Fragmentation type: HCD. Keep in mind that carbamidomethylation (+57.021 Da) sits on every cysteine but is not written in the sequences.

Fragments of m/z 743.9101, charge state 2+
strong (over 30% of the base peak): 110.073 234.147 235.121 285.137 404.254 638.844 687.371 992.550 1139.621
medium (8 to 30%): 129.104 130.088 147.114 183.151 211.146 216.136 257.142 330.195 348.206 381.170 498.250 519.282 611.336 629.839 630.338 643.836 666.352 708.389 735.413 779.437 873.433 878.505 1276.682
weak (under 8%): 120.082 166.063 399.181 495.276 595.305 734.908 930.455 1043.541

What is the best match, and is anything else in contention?
LPHFNVLFDGLSK [high]

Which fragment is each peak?
110.073 -> H immonium, 120.082 -> F immonium, 129.104 -> y1-H2O, 130.088 -> y1-NH3, 147.114 -> y1, 183.151 -> a2, 211.146 -> b2, 216.136 -> y2-H2O, 234.147 -> y2, 235.121 -> internal-PH, 257.142 -> internal-HF-CO, 285.137 -> internal-HF, 330.195 -> b3-H2O, 348.206 -> b3, 399.181 -> internal-HFN, 404.254 -> y4, 495.276 -> b4, 498.250 -> internal-HFNV, 519.282 -> y5, 595.305 -> internal-PHFNV, 629.839 -> y11-H2O^2, 630.338 -> y11-H2O^2 13C, 638.844 -> y11^2, 666.352 -> y6, 687.371 -> y12^2, 708.389 -> b6, 734.908 -> precursor-H2O^2, 735.413 -> precursor-H2O^2 13C, 779.437 -> y7, 878.505 -> y8, 992.550 -> y9, 1139.621 -> y10, 1276.682 -> y11